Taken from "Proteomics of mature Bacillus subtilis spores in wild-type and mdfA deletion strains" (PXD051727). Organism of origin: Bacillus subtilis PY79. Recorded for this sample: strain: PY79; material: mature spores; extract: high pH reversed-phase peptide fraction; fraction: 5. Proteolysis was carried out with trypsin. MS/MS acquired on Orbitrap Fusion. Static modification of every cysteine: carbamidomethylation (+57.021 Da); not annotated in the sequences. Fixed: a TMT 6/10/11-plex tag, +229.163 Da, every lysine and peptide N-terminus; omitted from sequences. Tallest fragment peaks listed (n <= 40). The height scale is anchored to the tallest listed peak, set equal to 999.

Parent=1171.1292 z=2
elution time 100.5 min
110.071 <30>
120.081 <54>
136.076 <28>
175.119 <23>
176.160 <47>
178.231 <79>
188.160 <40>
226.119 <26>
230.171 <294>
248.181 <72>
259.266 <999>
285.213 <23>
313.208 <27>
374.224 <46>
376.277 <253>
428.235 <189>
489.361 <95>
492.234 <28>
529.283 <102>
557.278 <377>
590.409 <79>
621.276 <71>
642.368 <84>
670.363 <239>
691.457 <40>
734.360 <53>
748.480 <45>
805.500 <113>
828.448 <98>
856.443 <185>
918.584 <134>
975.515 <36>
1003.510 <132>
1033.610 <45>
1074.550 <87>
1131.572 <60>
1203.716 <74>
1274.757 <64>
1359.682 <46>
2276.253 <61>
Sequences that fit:
- M[Oxidation]DEIWFAGIDLGGTTIK - 0.99
Modifications: oxidation on M1
Molecular formula: C101[13C]8H171N21[15N]2O31S
Theoretical neutral mass: 2340.2441 Da
Explained intensity: 60%
Backbone bonds with an ion: 13 of 16
Protein: Glucokinase (glcK, P54495)
Taxon: Bacillus subtilis
Precursor neutral mass: 2340.244 Da
Stretches of unproven order: M1-D2, W5-F6, G8-I9
Interpreted peaks:
110.071 <30> (n/a)
120.081 <54> (imm(F))
136.076 <28> (n/a)
175.119 <23> (n/a)
176.160 <47> (n/a)
178.231 <79> (n/a)
188.160 <40> (n/a)
226.119 <26> (n/a)
230.171 <294> (whole tag)
248.181 <72> (n/a)
259.266 <999> (n/a)
285.213 <23> (n/a)
313.208 <27> (n/a)
374.224 <46> (n/a)
376.277 <253> (y(1))
428.235 <189> (b(2)-CH4SO)
489.361 <95> (y(2))
492.234 <28> (b(2))
529.283 <102> (n/a)
557.278 <377> (b(3)-CH4SO)
590.409 <79> (y(3))
621.276 <71> (b(3))
642.368 <84> (n/a)
670.363 <239> (b(4)-CH4SO)
691.457 <40> (y(4))
734.360 <53> (b(4))
748.480 <45> (y(5))
805.500 <113> (y(6))
828.448 <98> (n/a)
856.443 <185> (b(5)-CH4SO)
918.584 <134> (y(7))
975.515 <36> (n/a)
1003.510 <132> (b(6)-CH4SO)
1033.610 <45> (y(8))
1074.550 <87> (b(7)-CH4SO)
1131.572 <60> (b(8)-CH4SO)
1203.716 <74> (y(10))
1274.757 <64> (y(11))
1359.682 <46> (b(10)-CH4SO)
2276.253 <61> (n/a)